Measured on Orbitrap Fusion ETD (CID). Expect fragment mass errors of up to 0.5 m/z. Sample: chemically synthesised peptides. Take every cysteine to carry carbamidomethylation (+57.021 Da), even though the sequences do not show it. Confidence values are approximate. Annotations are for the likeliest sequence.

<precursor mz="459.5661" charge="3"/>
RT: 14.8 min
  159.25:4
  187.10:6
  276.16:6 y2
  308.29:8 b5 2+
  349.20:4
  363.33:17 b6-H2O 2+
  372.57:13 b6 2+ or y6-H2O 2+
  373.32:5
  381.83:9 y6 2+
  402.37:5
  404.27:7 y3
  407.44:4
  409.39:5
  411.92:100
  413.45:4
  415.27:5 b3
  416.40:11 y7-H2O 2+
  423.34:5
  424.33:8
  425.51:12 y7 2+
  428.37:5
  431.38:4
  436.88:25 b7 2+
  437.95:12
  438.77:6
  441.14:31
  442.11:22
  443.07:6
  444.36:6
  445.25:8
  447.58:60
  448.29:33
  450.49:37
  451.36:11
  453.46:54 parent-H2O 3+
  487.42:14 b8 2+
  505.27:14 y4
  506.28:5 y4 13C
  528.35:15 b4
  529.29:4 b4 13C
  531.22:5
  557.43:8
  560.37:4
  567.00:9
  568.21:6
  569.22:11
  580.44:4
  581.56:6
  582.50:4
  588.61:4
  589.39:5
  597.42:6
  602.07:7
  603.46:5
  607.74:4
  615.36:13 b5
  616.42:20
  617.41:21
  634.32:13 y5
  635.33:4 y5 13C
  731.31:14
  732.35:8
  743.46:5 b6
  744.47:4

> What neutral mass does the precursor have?
M = (m/z − 1.00728) × 3 = 1375.676 Da.

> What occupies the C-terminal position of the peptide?
R, arginine.

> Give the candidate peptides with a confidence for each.
REELSQETQTR, probability 99%

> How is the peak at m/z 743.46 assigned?
mz=743.46; ion=b6; description=the first 6 residues (REELSQ), charge 1+

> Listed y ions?
y2, y3, y4, y5, y6 and y7.

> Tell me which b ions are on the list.
b3, b4, b5, b6, b7 and b8.